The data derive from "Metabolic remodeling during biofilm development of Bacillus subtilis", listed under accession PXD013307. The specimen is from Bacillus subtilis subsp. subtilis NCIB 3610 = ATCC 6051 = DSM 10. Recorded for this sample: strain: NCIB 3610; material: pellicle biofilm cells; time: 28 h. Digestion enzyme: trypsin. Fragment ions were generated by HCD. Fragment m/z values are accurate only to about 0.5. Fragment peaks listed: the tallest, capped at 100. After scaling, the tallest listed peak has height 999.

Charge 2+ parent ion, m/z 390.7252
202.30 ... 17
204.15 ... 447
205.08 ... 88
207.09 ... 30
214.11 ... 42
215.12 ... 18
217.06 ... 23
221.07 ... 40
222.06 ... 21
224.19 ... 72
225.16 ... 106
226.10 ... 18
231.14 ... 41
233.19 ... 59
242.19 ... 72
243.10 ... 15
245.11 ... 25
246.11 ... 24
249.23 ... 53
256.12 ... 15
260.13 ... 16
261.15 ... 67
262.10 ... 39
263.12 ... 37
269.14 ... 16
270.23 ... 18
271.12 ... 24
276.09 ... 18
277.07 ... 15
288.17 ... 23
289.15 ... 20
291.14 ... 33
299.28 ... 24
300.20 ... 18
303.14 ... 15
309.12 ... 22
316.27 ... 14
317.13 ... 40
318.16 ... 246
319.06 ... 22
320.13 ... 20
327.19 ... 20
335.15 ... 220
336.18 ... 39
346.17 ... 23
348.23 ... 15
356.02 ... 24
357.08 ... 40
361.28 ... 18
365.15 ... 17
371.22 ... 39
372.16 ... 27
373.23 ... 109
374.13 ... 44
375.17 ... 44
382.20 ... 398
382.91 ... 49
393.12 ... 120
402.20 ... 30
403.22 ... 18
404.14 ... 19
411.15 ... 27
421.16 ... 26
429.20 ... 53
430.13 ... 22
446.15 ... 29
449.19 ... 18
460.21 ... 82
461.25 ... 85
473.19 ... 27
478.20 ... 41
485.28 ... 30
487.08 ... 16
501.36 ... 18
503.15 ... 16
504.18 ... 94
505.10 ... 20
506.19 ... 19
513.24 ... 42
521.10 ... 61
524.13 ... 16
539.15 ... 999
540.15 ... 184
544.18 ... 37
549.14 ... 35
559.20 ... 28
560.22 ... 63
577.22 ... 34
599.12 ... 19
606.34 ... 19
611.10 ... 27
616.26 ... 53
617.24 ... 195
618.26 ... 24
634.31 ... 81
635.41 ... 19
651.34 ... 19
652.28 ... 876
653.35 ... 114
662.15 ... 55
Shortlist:
#1 KLFGMGK (prob. 95%)
Modified residues: none
Theoretical neutral mass: 779.4364 Da
Bond coverage: 5 of 6
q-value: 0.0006
Species: Bacillus subtilis
Precursor neutral mass: 779.436 Da
Order taken from the database: F3-G4
Peaks accounted for: y2 = 204.15 | b2-H2O = 224.19 | b2-NH3 = 225.16 | b2 = 242.19 | y3-H2O = 317.13 | y3-NH3 = 318.16 | y3 = 335.15 | b3-H2O = 371.22 | b4-NH3 = 429.20 | b4 = 446.15 | y5 = 539.15 | y5 isotope = 540.15 | b5-NH3 = 560.22 | b5 = 577.22 | b6-H2O = 616.26 | b6-NH3 = 617.24 | b6-NH3 isotope = 618.26 | b6 = 634.31 | b6 isotope = 635.41 | y6 = 652.28 | y6 isotope = 653.35